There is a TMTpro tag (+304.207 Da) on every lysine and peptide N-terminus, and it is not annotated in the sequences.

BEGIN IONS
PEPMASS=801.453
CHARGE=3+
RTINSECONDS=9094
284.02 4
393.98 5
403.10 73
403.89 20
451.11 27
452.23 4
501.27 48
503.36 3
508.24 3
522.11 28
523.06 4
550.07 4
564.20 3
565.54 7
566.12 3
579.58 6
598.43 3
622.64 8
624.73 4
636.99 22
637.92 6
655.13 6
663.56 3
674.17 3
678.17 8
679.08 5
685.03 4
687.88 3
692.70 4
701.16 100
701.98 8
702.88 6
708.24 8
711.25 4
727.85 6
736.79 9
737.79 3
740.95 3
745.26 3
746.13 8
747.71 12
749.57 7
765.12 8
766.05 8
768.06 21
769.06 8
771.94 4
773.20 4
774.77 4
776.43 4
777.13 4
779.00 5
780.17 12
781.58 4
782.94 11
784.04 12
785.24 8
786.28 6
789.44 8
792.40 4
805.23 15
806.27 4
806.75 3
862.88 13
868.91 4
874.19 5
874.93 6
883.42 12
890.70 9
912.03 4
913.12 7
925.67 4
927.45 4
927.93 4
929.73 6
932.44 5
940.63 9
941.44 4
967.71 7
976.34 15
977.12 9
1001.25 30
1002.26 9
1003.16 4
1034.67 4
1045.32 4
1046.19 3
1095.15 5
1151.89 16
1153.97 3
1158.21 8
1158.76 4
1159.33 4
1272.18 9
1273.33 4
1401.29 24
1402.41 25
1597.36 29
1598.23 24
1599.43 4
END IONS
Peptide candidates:
1. VLGENIDLNEPVPADAK, 99%
Formula: C94[13C]14H178N22[15N]4O34
Explained intensity: 49%
Cleavages seen: 10 of 16
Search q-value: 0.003
Termini: one end was not made by the enzyme
Interpreted peaks: 451.11 = y1; 522.11 = y2; 708.24 = y4; 805.23 = y5; 403.10 = y5 2+; 1001.25 = y7; 501.27 = y7 2+; 565.54 = y8 2+; 622.64 = y9 2+; 736.79 = y11 2+; 1045.32 = b7; 579.58 = b8 2+; 1401.29 = b10; 701.16 = b10 2+; 883.42 = b14 2+; 940.63 = b15 2+; 976.34 = b16 2+; 636.99 = y3 or b9 2+; 452.23 = y1 13C; 523.06 = y2 13C; 806.27 = y5 13C; 1002.26 = y7 13C; 1402.41 = b10 13C

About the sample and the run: Derived from Bacillus phage SPO1. Infected lysate plus ligand (200 µM) heated 48–58 °C; soluble fraction reduced, alkylated, precipitated, trypsin/LysC digested, TMTpro 16-plex labelled, pooled, high-pH fractionated (6); Orbitrap Eclipse with FAIMS, 180-min nanoLC, SPS-MS3 quantification. Experimental condition: material: phage-infected cell lysate; extract: soluble protein after heat treatment (PISA); multiplexed conditions: buffer control, 3′3′-cGAMP 200 µM, 3′3′-cGG 200 µM; heat gradient 48–58 °C. The proteins were cleaved with trypsin. Acquisition: CID on Orbitrap Eclipse. Expect fragment mass errors of up to 0.5 m/z.